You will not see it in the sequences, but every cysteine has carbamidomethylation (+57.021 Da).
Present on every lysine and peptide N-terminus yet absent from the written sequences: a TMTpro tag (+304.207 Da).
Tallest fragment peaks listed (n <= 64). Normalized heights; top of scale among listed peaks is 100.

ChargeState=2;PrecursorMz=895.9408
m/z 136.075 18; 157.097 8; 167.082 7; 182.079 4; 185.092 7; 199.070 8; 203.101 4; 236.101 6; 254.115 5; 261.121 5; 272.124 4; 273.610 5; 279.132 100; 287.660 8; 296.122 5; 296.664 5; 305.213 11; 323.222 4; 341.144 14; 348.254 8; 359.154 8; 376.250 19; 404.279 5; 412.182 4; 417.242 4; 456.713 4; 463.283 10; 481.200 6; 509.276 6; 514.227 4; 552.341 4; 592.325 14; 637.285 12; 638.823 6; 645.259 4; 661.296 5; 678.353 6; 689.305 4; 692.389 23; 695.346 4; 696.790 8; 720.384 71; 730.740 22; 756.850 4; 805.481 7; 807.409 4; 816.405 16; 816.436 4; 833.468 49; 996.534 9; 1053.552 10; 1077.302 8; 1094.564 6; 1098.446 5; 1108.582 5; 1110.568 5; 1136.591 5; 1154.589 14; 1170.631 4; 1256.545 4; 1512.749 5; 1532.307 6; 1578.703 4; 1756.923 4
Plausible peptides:
  ASEQIYGTPSSSPY | confident
Modifications: only the fixed ones; Mass error: -1.4 ppm; Explained intensity: 64%; Bond coverage: 10 of 13; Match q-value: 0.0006; Protein's organism: Homo sapiens; Stretches of unproven order: P9-S12
Fragment annotation: {"y1 +Y": 182.079, "y2 +P": 279.132, "y6": 637.285, "b1 +A": 376.250, "b2 +S": 463.283, "b3 +E": 592.325, "b4 +Q": 720.384, "b5 +I": 833.468, "b6 +Y": 996.534, "b7 +G": 1053.552, "b8 +T": 1154.589, "b12": 1512.749, "y2-H2O": 261.121, "b5-NH3": 816.436, "b8-H2O": 1136.591, "a1": 348.254, "a4": 692.389, "internal-PS-CO": 157.097, "internal-PS-H2O": 167.082, "internal-PS": 185.092, "internal-PSS-H2O": 254.115, "internal-PSS": 272.124, "internal-PSSS": 359.154, "immonium Y": 136.075, "whole tag": 305.213}

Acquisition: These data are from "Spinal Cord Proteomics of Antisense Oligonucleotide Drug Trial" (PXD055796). Sample: Homo sapiens. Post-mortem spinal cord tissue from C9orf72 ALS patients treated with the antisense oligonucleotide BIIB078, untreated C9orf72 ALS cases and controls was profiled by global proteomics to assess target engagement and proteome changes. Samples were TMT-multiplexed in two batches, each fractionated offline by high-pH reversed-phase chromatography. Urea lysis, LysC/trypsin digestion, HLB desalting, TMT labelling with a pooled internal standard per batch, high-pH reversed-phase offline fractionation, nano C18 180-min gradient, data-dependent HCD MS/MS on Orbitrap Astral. Sample details: run type: fraction series; material: spinal cord tissue; extract: high-pH reversed-phase peptide fraction; fraction: 55. Protease used: trypsin. Acquisition: HCD on Orbitrap Astral.